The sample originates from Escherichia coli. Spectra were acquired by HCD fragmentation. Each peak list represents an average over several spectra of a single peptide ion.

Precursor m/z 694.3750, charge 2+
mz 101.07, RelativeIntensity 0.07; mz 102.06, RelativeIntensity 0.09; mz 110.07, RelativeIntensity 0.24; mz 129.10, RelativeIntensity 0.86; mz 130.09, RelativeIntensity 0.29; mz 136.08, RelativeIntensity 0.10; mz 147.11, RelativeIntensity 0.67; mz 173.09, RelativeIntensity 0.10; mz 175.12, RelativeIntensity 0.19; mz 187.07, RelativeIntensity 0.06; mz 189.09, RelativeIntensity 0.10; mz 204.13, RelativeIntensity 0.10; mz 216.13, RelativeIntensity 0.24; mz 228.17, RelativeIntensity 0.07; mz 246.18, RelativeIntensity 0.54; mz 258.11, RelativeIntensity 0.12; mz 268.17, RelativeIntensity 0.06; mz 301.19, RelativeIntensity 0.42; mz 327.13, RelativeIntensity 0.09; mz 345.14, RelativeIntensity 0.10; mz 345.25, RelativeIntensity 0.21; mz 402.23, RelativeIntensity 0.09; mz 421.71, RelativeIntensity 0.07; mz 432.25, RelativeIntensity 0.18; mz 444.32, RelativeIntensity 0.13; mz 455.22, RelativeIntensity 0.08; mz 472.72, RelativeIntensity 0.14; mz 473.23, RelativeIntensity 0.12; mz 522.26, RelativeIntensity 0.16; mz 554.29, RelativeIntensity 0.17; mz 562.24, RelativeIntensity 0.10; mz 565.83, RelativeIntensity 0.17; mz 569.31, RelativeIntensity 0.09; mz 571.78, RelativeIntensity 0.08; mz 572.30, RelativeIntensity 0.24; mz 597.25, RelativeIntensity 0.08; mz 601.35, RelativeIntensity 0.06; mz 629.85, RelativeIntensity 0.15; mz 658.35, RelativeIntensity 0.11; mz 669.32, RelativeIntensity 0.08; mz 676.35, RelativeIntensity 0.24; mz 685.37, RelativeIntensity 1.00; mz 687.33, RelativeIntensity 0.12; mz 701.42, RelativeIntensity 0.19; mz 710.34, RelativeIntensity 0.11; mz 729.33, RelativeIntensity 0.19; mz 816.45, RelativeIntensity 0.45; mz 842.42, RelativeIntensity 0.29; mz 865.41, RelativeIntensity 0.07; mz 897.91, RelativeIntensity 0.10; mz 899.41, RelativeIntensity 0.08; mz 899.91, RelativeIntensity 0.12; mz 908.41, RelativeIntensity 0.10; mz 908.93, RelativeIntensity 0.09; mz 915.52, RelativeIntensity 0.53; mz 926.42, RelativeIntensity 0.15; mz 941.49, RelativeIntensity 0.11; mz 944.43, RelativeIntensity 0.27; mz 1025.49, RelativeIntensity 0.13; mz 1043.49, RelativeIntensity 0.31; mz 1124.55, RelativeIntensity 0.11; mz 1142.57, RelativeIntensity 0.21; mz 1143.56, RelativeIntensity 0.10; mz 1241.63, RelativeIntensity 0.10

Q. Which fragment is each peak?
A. 685.37 (prec-H2O++) | 129.10 (y1-H2O) | 147.11 (y1) | 246.18 (y2) | 915.52 (y9) | 816.45 (y8) | 130.09 (y1-NH3) | 944.43 (b10) | 572.30 (b6) | 216.13 (SK internal) | 345.25 (y3) | 1142.57 (b12) | 701.42 (y7) | 565.83 (y11++) | 554.29 (b6-H2O) | 522.26 (b11++) | 629.85 (y13++) | 926.42 (b10-H2O) | 472.72 (b10++) | 444.32 (y4) | 1025.49 (b11-H2O) | 687.33 (b7) | 473.23 (b10++ isotope) | 258.11 (b3) | 345.14 (b4) | 1143.56 (b12 isotope) | 1241.63 (b13) | 102.06 (a1) | 327.13 (b4-H2O) | 669.32 (b7-H2O) | 455.22 (b5-H2O) | 228.17 (y2-H2O) | 187.07 (b2) | 601.35 (y12++)

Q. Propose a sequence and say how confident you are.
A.
#1 EGASKVDGAEVVVK	99%

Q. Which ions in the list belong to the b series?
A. b2, b3, b4, b6, b7, b10, b11, b12 and b13.

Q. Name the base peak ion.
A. Assignment for m/z 685.37: prec-H2O++, i.e. the whole peptide after loss of water.

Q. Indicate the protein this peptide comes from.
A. NAD(P)H dehydrogenase (quinone) (wrbA, P0A8G6), residues 24 to 37.

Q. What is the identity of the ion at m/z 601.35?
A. The identity of the m/z 601.35 peak is y12++: the last 12 residues (ASKVDGAEVVVK), charge 2+.